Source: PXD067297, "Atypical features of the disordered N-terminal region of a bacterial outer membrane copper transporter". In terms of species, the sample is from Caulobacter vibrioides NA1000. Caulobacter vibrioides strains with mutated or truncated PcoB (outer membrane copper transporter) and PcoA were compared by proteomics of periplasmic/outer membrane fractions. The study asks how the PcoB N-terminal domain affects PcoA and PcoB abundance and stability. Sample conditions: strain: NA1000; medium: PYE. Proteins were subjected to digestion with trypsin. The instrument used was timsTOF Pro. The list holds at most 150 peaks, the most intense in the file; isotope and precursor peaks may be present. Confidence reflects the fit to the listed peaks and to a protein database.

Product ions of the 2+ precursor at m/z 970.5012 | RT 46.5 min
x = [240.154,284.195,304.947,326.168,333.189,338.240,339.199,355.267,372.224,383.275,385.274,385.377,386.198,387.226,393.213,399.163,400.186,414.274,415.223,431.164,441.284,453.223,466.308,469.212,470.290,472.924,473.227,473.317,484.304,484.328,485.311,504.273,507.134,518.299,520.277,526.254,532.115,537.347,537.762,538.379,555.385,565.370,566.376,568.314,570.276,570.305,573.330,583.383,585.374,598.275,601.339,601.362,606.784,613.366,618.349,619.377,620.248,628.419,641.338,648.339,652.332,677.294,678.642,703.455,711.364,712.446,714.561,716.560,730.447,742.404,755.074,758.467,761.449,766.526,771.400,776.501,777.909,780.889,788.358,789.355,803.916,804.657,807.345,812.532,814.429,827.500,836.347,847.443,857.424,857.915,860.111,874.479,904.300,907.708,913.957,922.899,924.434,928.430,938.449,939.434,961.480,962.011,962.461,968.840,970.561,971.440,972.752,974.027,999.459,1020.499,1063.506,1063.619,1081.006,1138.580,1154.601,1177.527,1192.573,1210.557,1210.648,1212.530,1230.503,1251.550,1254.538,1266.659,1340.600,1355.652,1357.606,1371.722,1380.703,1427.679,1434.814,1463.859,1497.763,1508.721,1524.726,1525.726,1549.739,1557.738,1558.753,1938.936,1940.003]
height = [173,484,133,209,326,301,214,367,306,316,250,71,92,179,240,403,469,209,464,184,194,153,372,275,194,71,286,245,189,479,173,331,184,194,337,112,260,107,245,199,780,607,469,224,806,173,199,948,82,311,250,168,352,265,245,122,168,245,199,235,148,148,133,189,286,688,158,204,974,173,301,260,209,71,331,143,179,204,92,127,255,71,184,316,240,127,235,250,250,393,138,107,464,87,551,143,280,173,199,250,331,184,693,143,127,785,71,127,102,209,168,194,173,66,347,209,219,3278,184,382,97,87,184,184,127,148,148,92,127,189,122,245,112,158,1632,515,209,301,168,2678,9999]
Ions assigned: 473.23 [y4]; 570.28 [y5]; 928.43 [y8]; 999.46 [y9]; 1210.56 [y11]; 1357.61 [y12]; 1557.74 [y14]; 857.42 [y16²⁺]; 913.96 [y17²⁺]; 284.20 [b3]; 484.30 [b5]; 583.38 [b6]; 730.45 [b7]; 827.50 [b8]; 847.44 [b16²⁺]; 1340.60 [y12-NH3]; 466.31 [b5-H2O]; 565.37 [b6-H2O]; 712.45 [b7-H2O]; 555.39 [a6]; 961.48 [p-H2O²⁺]; 1940.00 [p]; 326.17 [internal-PEV]; 566.38 [b6-H2O M+1]; 1558.75 [y14 M+1]
Peptide matches:
- ILGVTVFPNADDKPPEVE (very strong)
Modified residues: none
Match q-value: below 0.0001
Protein match: Methylmalonyl-CoA mutase beta subunit (CCNA_02458, A0A0H3C946)
Residues the ladder does not order: D11-K13, P15-E16, V17-E18